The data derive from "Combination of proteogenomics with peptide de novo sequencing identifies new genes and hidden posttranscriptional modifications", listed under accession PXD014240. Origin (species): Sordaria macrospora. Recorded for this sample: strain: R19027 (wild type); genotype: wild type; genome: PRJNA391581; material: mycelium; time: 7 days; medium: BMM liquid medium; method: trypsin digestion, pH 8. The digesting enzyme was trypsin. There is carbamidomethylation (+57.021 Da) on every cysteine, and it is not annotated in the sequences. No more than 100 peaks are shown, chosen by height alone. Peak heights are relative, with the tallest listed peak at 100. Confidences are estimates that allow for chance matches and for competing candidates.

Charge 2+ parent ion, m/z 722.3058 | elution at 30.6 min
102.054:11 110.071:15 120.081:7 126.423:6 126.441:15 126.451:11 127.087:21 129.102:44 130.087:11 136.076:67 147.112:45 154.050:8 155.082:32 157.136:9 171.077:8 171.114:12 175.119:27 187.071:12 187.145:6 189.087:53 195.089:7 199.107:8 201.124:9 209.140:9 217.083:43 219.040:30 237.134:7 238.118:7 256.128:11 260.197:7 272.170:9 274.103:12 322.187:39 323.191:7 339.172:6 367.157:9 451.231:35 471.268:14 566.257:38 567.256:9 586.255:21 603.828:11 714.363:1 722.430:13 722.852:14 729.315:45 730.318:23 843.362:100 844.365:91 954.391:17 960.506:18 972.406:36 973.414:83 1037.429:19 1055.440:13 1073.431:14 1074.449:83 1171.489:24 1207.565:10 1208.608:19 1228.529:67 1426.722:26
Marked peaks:
  102.054 immonium E
  120.081 immonium F
  136.076 immonium Y
  175.119 y1
  189.087 a2
  217.083 b2
  238.118 GPT-18 internal
  256.128 GPT internal
  274.103 b3
  322.187 y2
  323.191 y2 isotope
  451.231 y3
  566.257 y4
  567.256 y4 isotope
  729.315 y5
  730.318 y5 isotope
  843.362 y6
  844.365 y6 isotope
  954.391 y7-18
  972.406 y7
  1055.440 y8-18
Sequences that fit: {"SEGPTENYDEFR": "firm"}
Molecular formula: C61H86N16O25 | Calculated monoisotopic mass: 1442.5950 Da | Precursor mass error: +1.4 ppm | Matched intensity: 46% | Bonds covered: 9 of 11 | Protein match: Cofilin (SMACR_12757, A0A8S9A0L3) | Position in protein: 25-36 | Species: Sordaria macrospora | Termini: one end was not made by the enzyme | Order taken from the database: S1-E2, P4-T5